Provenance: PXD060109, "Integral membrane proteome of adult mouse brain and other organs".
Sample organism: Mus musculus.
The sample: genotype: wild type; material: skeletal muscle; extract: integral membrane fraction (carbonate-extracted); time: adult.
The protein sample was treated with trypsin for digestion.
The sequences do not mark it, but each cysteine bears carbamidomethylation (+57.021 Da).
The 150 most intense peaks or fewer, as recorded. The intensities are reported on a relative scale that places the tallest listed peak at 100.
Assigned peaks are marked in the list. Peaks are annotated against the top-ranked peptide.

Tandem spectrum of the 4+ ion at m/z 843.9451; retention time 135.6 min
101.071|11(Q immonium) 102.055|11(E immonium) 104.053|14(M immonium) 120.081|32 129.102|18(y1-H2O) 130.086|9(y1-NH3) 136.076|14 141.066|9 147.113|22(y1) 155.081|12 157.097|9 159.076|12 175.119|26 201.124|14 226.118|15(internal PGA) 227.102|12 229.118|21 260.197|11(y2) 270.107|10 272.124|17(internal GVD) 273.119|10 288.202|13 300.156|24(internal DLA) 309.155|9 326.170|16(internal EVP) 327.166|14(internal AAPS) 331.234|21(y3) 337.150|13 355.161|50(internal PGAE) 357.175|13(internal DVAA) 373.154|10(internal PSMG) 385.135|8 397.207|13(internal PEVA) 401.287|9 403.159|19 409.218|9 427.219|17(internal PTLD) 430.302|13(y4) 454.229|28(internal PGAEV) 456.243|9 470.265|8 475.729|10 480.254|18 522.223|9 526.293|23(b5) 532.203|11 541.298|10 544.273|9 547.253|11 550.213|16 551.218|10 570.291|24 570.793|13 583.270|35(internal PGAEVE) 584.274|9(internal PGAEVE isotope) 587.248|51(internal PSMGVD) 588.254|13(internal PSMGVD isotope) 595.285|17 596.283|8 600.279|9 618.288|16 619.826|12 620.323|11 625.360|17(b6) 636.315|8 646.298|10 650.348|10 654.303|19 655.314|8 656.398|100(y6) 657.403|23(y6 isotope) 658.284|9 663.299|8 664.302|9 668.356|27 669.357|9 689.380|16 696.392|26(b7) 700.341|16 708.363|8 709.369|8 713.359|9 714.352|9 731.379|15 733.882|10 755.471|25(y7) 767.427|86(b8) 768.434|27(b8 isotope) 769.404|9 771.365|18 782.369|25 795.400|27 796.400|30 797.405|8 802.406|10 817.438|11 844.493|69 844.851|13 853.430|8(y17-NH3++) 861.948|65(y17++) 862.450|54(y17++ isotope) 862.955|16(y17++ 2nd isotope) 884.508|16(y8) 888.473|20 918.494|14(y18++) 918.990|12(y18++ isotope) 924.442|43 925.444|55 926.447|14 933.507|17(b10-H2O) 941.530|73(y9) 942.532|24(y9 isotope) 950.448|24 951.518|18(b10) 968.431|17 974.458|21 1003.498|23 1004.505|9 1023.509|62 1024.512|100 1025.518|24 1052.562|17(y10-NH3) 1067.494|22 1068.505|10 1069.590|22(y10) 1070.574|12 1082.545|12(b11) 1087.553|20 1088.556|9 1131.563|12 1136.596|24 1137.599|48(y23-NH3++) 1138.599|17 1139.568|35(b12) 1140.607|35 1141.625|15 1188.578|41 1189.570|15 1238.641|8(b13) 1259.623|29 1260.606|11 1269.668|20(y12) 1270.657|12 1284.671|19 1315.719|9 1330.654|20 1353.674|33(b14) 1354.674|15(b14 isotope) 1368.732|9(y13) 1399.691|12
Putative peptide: VPTLDVAAPSMGVDLALPGAEVEAQGEVPEVALK (near certain)
Mods: none
Formula: C149H246N36O50S
Error: -0.6 ppm
Intensity explained: 44%
Backbone bonds with an ion: 22 of 33
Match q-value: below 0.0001
Protein: Periaxin (Prx, O55103)
Location: 323-356
Measured neutral mass: 3371.751 Da
Residues whose order the peaks leave open: V1-D5, P9-S10, L15-A16, P18-E21, E23-A24, P29-E30